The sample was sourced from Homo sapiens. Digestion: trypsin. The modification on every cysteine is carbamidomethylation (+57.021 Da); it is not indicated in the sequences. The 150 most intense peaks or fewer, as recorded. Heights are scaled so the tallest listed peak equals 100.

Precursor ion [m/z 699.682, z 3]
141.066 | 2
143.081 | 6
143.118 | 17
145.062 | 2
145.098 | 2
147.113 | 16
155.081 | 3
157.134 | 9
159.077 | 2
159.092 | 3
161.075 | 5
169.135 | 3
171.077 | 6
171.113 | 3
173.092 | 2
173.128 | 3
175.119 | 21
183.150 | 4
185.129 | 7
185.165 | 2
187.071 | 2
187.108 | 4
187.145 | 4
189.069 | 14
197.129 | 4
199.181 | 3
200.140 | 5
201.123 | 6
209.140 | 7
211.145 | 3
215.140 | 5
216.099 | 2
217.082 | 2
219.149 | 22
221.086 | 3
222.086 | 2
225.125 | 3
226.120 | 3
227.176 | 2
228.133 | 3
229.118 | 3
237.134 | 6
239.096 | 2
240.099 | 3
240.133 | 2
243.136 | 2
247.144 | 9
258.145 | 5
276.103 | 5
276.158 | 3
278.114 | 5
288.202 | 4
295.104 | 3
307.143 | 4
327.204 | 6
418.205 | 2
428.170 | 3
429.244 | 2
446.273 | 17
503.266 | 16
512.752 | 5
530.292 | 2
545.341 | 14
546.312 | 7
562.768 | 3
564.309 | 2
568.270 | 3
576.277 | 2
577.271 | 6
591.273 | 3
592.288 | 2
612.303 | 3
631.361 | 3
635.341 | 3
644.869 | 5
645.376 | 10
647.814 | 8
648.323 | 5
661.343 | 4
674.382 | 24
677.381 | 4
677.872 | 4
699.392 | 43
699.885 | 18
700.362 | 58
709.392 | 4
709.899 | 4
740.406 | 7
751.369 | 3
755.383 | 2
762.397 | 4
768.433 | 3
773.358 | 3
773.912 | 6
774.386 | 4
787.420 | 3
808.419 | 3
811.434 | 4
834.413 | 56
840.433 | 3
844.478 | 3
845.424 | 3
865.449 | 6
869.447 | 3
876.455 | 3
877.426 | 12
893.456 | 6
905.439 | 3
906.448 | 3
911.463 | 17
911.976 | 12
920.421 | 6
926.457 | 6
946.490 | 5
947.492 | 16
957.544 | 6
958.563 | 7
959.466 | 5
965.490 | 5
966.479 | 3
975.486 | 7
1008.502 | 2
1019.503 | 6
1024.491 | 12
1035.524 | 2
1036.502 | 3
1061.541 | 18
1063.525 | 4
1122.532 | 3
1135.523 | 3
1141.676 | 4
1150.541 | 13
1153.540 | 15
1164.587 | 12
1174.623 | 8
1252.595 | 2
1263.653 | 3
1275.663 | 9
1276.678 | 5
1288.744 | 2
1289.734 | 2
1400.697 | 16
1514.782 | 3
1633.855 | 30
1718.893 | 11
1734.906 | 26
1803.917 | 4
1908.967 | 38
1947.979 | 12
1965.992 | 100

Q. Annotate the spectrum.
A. y(1) at 175.119, y(2) at 288.202, y(4) at 446.273, y(5) at 545.341, y(6) at 674.382, y(7) at 834.413, y(8) at 947.492, y(9) at 1061.541, y(10) at 1174.623, y(11) at 1275.663, y(12)++ at 709.392, y(13)++ at 773.912, y(14) at 1633.855, y(15) at 1734.906, y(16)++ at 911.463, y(17) at 1908.967, y(18) at 1965.992, b(2) at 189.069, b(3) at 276.103, b(10) at 1036.502, b(11) at 1150.541, y(4)-NH3 at 429.244, y(14)-H2O++ at 808.419, y(16)-H2O at 1803.917, y(18)-H2O at 1947.979, a(2) at 161.075, a(10) at 1008.502, int GT-H2O at 141.066, int GS at 145.062, int GT at 159.077, int TL-CO at 187.145, int TL-H2O at 197.129, int LN-CO at 200.140, int EV-CO at 201.123, int TL at 215.140, int SE at 217.082, int LN at 228.133, int EV at 229.118, int VGT-H2O at 240.133, int VGT at 258.145, y(12)++ iso1 at 709.899

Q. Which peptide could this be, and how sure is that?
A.
1. MGSSTSEK[Methyl]TLNICEVGTIR 90%

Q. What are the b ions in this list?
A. b2, b3, b10 and b11.

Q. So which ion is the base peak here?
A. m/z 1965.992 is due to y(18), that is, the last 18 residues (GSSTSEKTLNICEVGTIR), charge 1+.